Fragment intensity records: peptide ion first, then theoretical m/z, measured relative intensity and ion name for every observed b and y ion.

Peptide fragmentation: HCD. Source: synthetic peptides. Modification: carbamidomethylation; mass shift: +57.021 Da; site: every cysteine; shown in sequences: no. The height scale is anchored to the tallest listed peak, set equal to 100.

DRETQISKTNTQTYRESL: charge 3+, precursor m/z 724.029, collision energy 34
132.102 (8) <y1>
219.134 (9) <y2>
272.135 (10) <b2>
315.646 (7) <b5²⁺>
401.178 (5) <b3>
415.704 (8) <b7²⁺>
499.251 (39) <y8²⁺>
502.226 (19) <b4>
504.278 (14) <y4>
530.275 (25) <b9²⁺>
587.297 (10) <b10²⁺>
630.284 (100) <b5>
667.341 (35) <y5>
670.844 (16) <y11²⁺>
714.360 (7) <y12²⁺>
743.368 (81) <b6>
768.389 (85) <y6>
830.400 (66) <b7>
896.447 (69) <y7>
958.495 (47) <b8>
997.495 (72) <y8>
1111.538 (64) <y9>
1212.585 (58) <y10>
1340.680 (6) <y11>
1427.713 (13) <y12>

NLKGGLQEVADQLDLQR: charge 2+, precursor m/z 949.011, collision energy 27
175.119 (18) <y1>
228.134 (29) <b2>
303.178 (9) <y2>
356.229 (21) <b3>
413.251 (17) <b4>
416.262 (46) <y3>
470.267 (10) <b9²⁺>
470.272 (10) <b5>
531.289 (15) <y4>
583.356 (22) <b6>
644.373 (9) <y5>
711.415 (12) <b7>
772.431 (51) <y6>
835.447 (100) <y15²⁺>
840.457 (13) <b8>
887.458 (21) <y7>
891.989 (16) <y16²⁺>
939.526 (19) <b9>
958.495 (51) <y8>
1010.563 (8) <b10>
1057.564 (29) <y9>
1125.590 (21) <b11>
1186.606 (26) <y10>
1253.648 (3) <b12>
1314.665 (26) <y11>
1366.733 (5) <b13>
1427.749 (6) <y12>
1481.759 (11) <b14>
1484.770 (14) <y13>
1541.792 (66) <y14>
1594.844 (2) <b15>
1669.887 (7) <y15>
1722.902 (2) <b16>

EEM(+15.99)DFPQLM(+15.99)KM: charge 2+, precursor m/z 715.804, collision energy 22
150.058 (1) <y1>
259.092 (4) <b2>
278.153 (21) <y2>
406.128 (3) <b3>
425.189 (22) <y3>
521.155 (4) <b4>
538.273 (16) <y4>
586.761 (14) <y9²⁺>
666.331 (4) <y5>
668.223 (16) <b5>
763.384 (100) <y6>
893.335 (2) <b7>
910.453 (12) <y7>
1006.419 (5) <b8>
1025.479 (12) <y8>
1153.454 (5) <b9>
1172.515 (7) <y9>

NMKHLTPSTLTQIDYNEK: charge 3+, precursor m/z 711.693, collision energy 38
147.113 (58) <y1>
246.091 (10) <b2>
256.126 (11) <b4²⁺>
276.155 (37) <y2>
374.186 (10) <b3>
390.198 (69) <y3>
511.245 (9) <b4>
553.262 (97) <y4>
624.329 (45) <b5>
668.289 (100) <y5>
725.376 (79) <b6>
781.373 (89) <y6>
909.431 (32) <y7>
1010.479 (64) <y8>
1123.563 (10) <y9>

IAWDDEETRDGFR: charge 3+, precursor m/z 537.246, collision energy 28
175.119 (1) <y1>
185.128 (10) <b2>
371.208 (1) <b3>
376.196 (2) <y6²⁺>
379.209 (5) <y3>
440.717 (1) <y7²⁺>
494.236 (1) <y4>
505.239 (6) <y8²⁺>
562.752 (12) <y9²⁺>
620.265 (24) <y10²⁺>
713.305 (100) <y11²⁺>
748.824 (62) <y12²⁺>
751.385 (1) <y6>

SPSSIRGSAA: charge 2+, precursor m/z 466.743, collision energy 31
161.092 (4) <y2>
185.092 (26) <b2>
272.124 (4) <b3>
343.185 (5) <b7²⁺>
386.701 (2) <b8²⁺>
423.227 (46) <y9²⁺>
461.247 (6) <y5>
574.331 (10) <y6>
661.363 (37) <y7>
685.363 (2) <b7>
748.395 (100) <y8>
772.395 (4) <b8>
843.432 (3) <b9>
845.448 (7) <y9>

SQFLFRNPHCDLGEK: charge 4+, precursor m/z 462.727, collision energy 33
147.113 (100) <y1>
216.098 (70) <b2>
276.155 (13) <y2>
333.177 (65) <y3>
361.163 (5) <y6²⁺>
363.166 (4) <b3>
390.214 (4) <b6²⁺>
429.692 (21) <y7²⁺>
446.261 (83) <y4>
458.219 (14) <y11³⁺>
478.219 (20) <y8²⁺>
495.914 (20) <y12³⁺>
544.937 (46) <y13³⁺>
561.288 (30) <y5>
613.291 (16) <y10²⁺>
686.825 (72) <y11²⁺>
721.319 (96) <y6>
743.367 (43) <y12²⁺>
858.377 (15) <y7>
955.430 (10) <y8>

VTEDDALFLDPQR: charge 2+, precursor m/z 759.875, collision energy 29
175.119 (5) <y1>
201.123 (19) <b2>
303.178 (1) <y2>
330.166 (2) <b3>
400.230 (100) <y3>
444.751 (1) <y7²⁺>
445.193 (6) <b4>
515.257 (37) <y4>
560.220 (6) <b5>
628.341 (36) <y5>
631.257 (9) <b6>
659.817 (1) <y11²⁺>
710.341 (1) <y12²⁺>
744.341 (7) <b7>
775.410 (75) <y6>
888.494 (36) <y7>
891.409 (4) <b8>
959.531 (16) <y8>
1004.494 (1) <b9>
1074.558 (11) <y9>
1119.520 (1) <b10>
1189.585 (18) <y10>
1318.627 (19) <y11>
1344.632 (1) <b12>
1419.675 (4) <y12>

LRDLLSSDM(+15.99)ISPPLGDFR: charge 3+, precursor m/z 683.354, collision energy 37
175.119 (8) <y1>
270.192 (3) <b2>
306.197 (1) <b5²⁺>
322.187 (73) <y2>
349.713 (3) <b6²⁺>
352.690 (12) <y6²⁺>
385.219 (6) <b3>
401.216 (26) <y7²⁺>
437.214 (2) <y3>
450.743 (6) <b8²⁺>
494.236 (9) <y4>
498.303 (9) <b4>
501.274 (1) <y9²⁺>
524.261 (2) <b9²⁺>
607.320 (10) <y5>
611.388 (28) <b5>
624.319 (1) <b11²⁺>
698.420 (12) <b6>
704.373 (50) <y6>
785.452 (7) <b7>
801.425 (100) <y7>
888.457 (37) <y8>
900.479 (67) <b8>
1001.541 (9) <y9>
1047.514 (27) <b9>
1160.598 (2) <b10>
1247.630 (3) <b11>

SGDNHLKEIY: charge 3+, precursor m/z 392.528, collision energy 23
145.061 (10) <b2>
182.081 (34) <y1>
256.098 (3) <b5²⁺>
260.088 (2) <b3>
295.165 (4) <y2>
376.688 (2) <b7²⁺>
401.727 (2) <y6²⁺>
441.209 (11) <b8²⁺>
458.748 (11) <y7²⁺>
497.751 (14) <b9²⁺>
511.190 (2) <b5>
516.261 (29) <y8²⁺>
544.772 (100) <y9²⁺>
552.303 (5) <y4>
624.274 (2) <b6>
665.387 (4) <y5>
752.369 (2) <b7>
802.446 (1) <y6>
881.411 (6) <b8>

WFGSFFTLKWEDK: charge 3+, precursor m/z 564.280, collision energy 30
147.113 (34) <y1>
262.140 (62) <y2>
289.134 (57) <y4²⁺>
391.176 (13) <b3>
391.182 (13) <y3>
460.248 (18) <y7²⁺>
533.782 (18) <y8²⁺>
577.262 (38) <y4>
607.316 (21) <y9²⁺>
650.829 (18) <b10²⁺>
650.832 (18) <y10²⁺>
679.343 (100) <y11²⁺>
705.357 (26) <y5>
752.877 (95) <y12²⁺>
818.441 (28) <y6>
919.488 (41) <y7>
1066.557 (35) <y8>

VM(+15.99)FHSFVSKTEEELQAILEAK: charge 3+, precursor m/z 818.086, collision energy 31
147.113 (52) <y1>
218.150 (100) <y2>
247.111 (67) <b2>
347.193 (44) <y3>
394.180 (9) <b3>
460.277 (79) <y4>
531.238 (29) <b4>
540.271 (6) <b9²⁺>
573.361 (28) <y5>
590.795 (21) <b10²⁺>
618.270 (29) <b5>
644.398 (70) <y6>
655.316 (20) <b11²⁺>
687.362 (19) <y12²⁺>
765.339 (34) <b6>
772.456 (65) <y7>
784.359 (39) <b13²⁺>
794.925 (28) <y14²⁺>
840.901 (28) <b14²⁺>
864.407 (84) <b7>
885.540 (77) <y8>
904.930 (32) <b15²⁺>
917.993 (11) <y16²⁺>
940.448 (72) <b16²⁺>
951.439 (33) <b8>
961.509 (74) <y17²⁺>
996.990 (38) <b17²⁺>
1014.583 (56) <y9>
1030.039 (41) <y18²⁺>
1053.532 (9) <b18²⁺>
1079.534 (20) <b9>
1103.573 (57) <y19²⁺>
1143.626 (60) <y10>
1272.668 (46) <y11>
1373.716 (50) <y12>